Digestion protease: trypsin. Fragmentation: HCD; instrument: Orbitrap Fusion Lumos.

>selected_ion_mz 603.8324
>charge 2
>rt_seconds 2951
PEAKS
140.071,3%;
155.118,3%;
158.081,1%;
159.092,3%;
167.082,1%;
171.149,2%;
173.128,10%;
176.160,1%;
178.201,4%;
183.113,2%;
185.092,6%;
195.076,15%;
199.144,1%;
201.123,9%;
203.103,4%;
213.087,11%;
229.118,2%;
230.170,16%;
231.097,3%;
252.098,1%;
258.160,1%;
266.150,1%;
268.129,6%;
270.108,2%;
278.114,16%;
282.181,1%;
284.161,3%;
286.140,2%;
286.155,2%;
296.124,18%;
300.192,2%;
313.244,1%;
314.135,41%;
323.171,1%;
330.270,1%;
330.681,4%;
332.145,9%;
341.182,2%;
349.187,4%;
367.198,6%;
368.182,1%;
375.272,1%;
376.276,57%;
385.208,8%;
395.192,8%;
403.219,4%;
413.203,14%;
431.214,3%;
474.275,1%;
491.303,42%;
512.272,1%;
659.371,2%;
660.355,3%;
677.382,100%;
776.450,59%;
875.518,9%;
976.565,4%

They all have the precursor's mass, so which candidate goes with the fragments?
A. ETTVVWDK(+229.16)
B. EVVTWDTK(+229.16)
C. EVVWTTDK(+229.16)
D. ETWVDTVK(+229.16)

A, sequence ETTVVWDK(+229.16). Matched b and y ions by option: 9 for A, 2 for B, 3 for C and 3 for D.

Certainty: 0.99
Assignments: immonium W 159.092, internal-VV-CO 171.149, internal-TV-CO 173.128, internal-TV-H2O 183.113, internal-VV 199.144, internal-TV 201.123, a2 203.103, b2-H2O 213.087, tag ion 230.170, b2 231.097, internal-VW-CO 258.160, internal-TVV-H2O 282.181, internal-VW 286.155, internal-TVV 300.192, b3-H2O 314.135, b3 332.145, y1 376.276, a4 403.219, b4-H2O 413.203, b4 431.214, y2-NH3 474.275, y2 491.303, b5-H2O 512.272, y3-H2O 659.371, y3-NH3 660.355, y3 677.382, y4 776.450, y5 875.518, y6 976.565